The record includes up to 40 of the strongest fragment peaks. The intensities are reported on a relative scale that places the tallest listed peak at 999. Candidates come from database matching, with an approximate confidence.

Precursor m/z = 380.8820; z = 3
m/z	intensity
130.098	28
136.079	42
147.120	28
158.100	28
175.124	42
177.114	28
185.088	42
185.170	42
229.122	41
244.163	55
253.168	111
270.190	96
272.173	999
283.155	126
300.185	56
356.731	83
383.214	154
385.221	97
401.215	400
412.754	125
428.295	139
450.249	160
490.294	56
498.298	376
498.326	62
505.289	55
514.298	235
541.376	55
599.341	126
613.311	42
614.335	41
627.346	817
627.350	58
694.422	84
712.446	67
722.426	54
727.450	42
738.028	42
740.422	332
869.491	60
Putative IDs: {"IRIDELEPR": "99%"}
Elemental formula: C49H85N15O16 | Precursor error: -5.0 ppm | Bonds covered: 6 of 8 | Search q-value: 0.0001 | Observed mass: 1139.624 Da | Residues whose order the peaks leave open: I1-R2, I3-D4
Ion assignments:
130.098	28	unassigned
136.079	42	unassigned
147.120	28	unassigned
158.100	28	unassigned
175.124	42	y1
177.114	28	unassigned
185.088	42	unassigned
185.170	42	unassigned
229.122	41	internal-ID
244.163	55	unassigned
253.168	111	b2-17
270.190	96	b2
272.173	999	y2
283.155	126	unassigned
300.185	56	unassigned
356.731	83	unassigned
383.214	154	y3-18
385.221	97	internal-RID
401.215	400	y3
412.754	125	unassigned
428.295	139	unassigned
450.249	160	unassigned
490.294	56	unassigned
498.298	376	b4
498.326	62	unassigned
505.289	55	y8-18(2+)
514.298	235	y4
541.376	55	unassigned
599.341	126	unassigned
613.311	42	unassigned
614.335	41	unassigned
627.346	817	b5
627.350	58	unassigned
694.422	84	unassigned
712.446	67	unassigned
722.426	54	b6-18
727.450	42	unassigned
738.028	42	unassigned
740.422	332	b6
869.491	60	b7

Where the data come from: The peptides come from proteins digested with trypsin.